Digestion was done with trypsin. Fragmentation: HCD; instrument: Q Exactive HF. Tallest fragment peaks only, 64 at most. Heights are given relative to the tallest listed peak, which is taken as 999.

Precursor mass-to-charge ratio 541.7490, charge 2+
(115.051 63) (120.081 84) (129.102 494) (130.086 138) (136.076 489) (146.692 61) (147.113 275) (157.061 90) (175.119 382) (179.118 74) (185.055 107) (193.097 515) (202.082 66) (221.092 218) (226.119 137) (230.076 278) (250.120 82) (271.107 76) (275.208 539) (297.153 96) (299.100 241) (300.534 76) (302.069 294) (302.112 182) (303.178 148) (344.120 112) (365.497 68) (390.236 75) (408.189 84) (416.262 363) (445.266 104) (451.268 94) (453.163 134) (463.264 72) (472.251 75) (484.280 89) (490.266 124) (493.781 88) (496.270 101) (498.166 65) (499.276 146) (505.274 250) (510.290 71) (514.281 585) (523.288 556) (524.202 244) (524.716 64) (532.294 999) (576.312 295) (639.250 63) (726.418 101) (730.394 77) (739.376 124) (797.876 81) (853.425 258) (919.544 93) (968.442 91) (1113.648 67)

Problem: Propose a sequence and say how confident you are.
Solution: NN(+0.98)NYWDKK
Chance of being right: 95%
Also possible: N(+0.98)NNYWDKK 5%

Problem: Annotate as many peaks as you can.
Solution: 147.11 y1 +K, 275.21 y2 +K, 390.24 y3 +D, 576.31 y4 +W, 739.38 y5 +Y, 853.43 y6 +N, 968.44 y7 +N(+0.98), 230.08 b2 +NN(+0.98), 344.12 b3 +N, 129.10 y1-H2O, 130.09 y1-NH3, 202.08 a2, 136.08 imm Y

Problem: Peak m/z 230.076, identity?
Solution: The ion b2 gives the peak at m/z 230.076; it corresponds to the first 2 residues (NN), charge 1+.

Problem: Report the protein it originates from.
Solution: Peptide ABC transporter substrate-binding protein (BSQ49_01060, A0A3S6QM83, Liquorilactobacillus hordei), residues 229 to 236; it is shared, with other genes numbering 1.

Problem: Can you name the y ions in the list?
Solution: y1, y2, y3, y4, y5, y6 and y7.